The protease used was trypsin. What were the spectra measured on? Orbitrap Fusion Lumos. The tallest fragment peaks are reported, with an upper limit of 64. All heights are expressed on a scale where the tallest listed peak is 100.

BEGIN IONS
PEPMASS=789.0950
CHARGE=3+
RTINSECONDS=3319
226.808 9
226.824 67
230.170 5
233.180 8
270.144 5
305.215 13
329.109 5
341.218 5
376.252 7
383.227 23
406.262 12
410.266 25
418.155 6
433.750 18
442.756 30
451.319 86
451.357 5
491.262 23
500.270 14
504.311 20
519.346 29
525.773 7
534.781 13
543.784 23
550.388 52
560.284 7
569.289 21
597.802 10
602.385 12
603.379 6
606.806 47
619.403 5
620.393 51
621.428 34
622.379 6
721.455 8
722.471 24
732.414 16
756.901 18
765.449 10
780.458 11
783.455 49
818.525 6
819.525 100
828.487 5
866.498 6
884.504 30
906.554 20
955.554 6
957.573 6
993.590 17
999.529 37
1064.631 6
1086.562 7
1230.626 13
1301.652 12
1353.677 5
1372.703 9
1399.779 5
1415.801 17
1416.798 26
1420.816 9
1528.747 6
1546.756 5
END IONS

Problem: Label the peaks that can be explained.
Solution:
ion	m/z
y1	451.319
y2	550.388
y3	621.428
y4	722.471
y5	819.525
y5^2	410.266
y6	906.554
y7	993.590
y8	1064.631
b1	406.262
b2	519.346
b3	620.393
b4	783.455
b5	884.504
b6	999.529
b7	1086.562
b9	1230.626
b10	1301.652
b13	1546.756
b3-H2O	602.385
b4-H2O	765.449
b5-H2O	866.498
b13-H2O	1528.747
internal PTA	270.144
tag ion	305.215

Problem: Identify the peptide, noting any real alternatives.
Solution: (+304.21)-TITYTDSSGAASSPTAVK(+304.21) (99%)

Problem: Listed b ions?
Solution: b1, b2, b3, b4, b5, b6, b7, b9, b10 and b13.

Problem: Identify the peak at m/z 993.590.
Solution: Ion: y7. m/z: 993.590. Corresponds to the last 7 residues (SSPTAVK), charge 1+.

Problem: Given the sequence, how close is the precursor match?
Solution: The expected m/z is 789.0963, making the error -1.6 ppm.

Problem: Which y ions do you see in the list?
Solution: y1, y2, y3, y4, y5, y6, y7 and y8.